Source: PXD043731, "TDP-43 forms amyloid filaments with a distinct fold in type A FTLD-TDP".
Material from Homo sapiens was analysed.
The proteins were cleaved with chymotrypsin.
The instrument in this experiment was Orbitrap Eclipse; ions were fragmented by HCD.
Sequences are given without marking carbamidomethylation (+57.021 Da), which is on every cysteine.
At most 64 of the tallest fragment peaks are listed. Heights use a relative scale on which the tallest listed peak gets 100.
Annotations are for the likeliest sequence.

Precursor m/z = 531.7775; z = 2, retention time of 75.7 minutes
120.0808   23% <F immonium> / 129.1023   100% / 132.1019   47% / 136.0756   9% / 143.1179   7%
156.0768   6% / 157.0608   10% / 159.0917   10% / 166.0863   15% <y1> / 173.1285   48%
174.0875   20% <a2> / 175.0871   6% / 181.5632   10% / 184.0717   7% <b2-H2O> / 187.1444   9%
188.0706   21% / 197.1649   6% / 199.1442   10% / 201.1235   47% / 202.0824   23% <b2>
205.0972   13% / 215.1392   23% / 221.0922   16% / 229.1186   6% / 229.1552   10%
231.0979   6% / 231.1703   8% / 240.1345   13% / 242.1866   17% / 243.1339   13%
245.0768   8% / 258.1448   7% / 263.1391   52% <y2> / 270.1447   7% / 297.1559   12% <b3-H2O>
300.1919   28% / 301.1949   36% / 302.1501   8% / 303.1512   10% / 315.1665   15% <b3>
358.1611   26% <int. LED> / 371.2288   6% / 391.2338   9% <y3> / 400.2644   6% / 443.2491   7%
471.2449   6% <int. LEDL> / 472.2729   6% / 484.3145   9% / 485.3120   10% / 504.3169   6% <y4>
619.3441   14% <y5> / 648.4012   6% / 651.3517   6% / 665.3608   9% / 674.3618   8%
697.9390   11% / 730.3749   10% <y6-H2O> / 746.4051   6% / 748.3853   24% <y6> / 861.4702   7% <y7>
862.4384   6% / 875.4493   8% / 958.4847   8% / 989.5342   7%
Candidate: NSLEDLKPF, very strong, 99%
Mods: none
Molecular formula: C48H75N11O16
Bonds covered: 7 of 8
Protein match: Damage-control phosphatase ARMT1 (ARMT1, Q9H993)
Location: 212-220
Organism: Homo sapiens
Residues the ladder does not order: N1-S2